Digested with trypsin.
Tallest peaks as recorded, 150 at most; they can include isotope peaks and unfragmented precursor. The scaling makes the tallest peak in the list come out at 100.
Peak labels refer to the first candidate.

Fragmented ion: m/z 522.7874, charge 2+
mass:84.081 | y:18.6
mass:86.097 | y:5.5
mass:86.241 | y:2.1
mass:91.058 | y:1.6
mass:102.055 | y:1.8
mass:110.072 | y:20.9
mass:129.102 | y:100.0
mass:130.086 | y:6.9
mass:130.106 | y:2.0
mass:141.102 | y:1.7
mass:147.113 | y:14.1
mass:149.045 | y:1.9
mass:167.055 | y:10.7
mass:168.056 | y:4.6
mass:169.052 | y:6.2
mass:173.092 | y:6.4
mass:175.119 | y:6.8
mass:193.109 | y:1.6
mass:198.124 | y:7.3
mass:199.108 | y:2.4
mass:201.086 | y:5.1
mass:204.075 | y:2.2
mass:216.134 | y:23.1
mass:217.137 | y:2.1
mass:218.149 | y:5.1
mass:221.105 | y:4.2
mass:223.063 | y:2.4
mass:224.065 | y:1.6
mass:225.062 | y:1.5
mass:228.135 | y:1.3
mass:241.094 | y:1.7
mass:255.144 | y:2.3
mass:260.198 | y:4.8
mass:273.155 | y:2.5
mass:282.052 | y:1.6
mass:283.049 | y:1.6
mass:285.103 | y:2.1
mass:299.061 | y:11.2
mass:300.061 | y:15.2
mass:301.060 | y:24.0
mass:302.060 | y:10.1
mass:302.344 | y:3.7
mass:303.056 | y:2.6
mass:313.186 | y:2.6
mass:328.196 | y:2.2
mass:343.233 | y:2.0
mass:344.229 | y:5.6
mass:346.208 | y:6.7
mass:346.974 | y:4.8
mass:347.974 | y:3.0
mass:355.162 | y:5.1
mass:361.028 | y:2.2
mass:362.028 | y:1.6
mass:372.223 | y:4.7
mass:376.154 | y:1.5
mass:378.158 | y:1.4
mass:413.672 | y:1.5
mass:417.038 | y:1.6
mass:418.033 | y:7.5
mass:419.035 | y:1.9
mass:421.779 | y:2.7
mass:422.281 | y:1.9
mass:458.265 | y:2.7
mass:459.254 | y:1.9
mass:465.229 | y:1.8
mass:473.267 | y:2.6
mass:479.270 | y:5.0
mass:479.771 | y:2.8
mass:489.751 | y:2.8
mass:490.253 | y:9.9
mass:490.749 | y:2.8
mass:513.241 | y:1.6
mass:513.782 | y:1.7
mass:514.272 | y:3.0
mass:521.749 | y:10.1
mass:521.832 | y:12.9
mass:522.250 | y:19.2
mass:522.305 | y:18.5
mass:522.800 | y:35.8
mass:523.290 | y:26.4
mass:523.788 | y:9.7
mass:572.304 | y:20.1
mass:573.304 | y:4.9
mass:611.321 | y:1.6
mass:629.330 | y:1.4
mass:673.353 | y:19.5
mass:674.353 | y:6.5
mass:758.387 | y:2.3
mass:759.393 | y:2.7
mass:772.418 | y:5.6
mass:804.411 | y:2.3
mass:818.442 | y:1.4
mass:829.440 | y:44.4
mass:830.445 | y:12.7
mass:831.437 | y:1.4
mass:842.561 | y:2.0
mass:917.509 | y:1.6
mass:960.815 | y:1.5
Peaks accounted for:
y1 +K: 147.113
y2 +A: 218.149
y3 +Q: 346.208
y5 +PE: 572.304
y6 +T: 673.353
y7 +V: 772.418
y8 +G: 829.440
y9^2 +K: 479.270
b2 +SK: 216.134
b3 +G: 273.155
b4 +V: 372.223
b5 +T: 473.267
y1-18: 129.102
y1-17: 130.086
y3-18: 328.196
b2-18: 198.124
b2-17: 199.108
b3-18: 255.144
b5-18^2: 228.135
a4: 344.229
p-18^2: 513.782
p-17^2: 514.272
internal PEQ: 355.162
imm. K-17: 84.081
imm. E: 102.055
y1-18+i: 130.106
b2+i: 217.137
y9^2+i: 479.771
y5+i: 573.304
y6+i: 674.353
y8+i: 830.445
Best hit: SKGVTPEQAK (99%)
Monoisotopic mass: 1043.5611 Da
Matched intensity: 48%
Backbone bonds with an ion: 8 of 9